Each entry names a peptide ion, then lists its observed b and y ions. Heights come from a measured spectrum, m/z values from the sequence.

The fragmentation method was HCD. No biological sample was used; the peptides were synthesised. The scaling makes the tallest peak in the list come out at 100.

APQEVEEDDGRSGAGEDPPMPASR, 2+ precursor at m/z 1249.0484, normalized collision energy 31
175.119 1 y1
262.151 1 y2
426.198 1 b4
430.241 2 y4
525.267 1 b5
561.281 1 y5
654.309 1 b6
658.334 1 y6
742.849 3 y15^2
755.387 100 y7
800.363 3 y16^2
870.414 1 y8
898.379 1 b8
922.397 1 y18^2
1013.406 2 b9
1036.453 1 y20^2
1165.004 1 y22^2
1184.536 1 y12
1226.528 1 b11
1271.568 1 y13
1484.691 1 y15
1599.718 1 y16
1627.683 1 b16
1742.710 30 b17

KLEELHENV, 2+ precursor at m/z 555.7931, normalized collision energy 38
118.086 13 y1
232.129 25 y2
242.186 20 b2
307.181 1 b5^2
361.172 7 y3
371.229 12 b3
375.711 59 b6^2
440.232 32 b7^2
497.254 16 b8^2
498.231 100 y4
500.271 14 b4
611.315 21 y5
613.356 61 b5
740.357 11 y6
750.414 37 b6
869.400 22 y7
879.457 10 b7
982.484 20 y8
993.500 3 b8

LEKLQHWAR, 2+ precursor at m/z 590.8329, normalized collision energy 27
175.119 17 y1
243.134 15 b2
246.156 10 y2
371.229 9 b3
405.722 2 y6^2
432.235 19 y3
469.770 100 y7^2
484.313 19 b4
534.291 33 y8^2
569.294 42 y4
612.372 7 b5
697.353 51 y5
749.430 10 b6
810.437 62 y6
935.510 4 b7
938.532 23 y7
1006.547 8 b8
1067.574 4 y8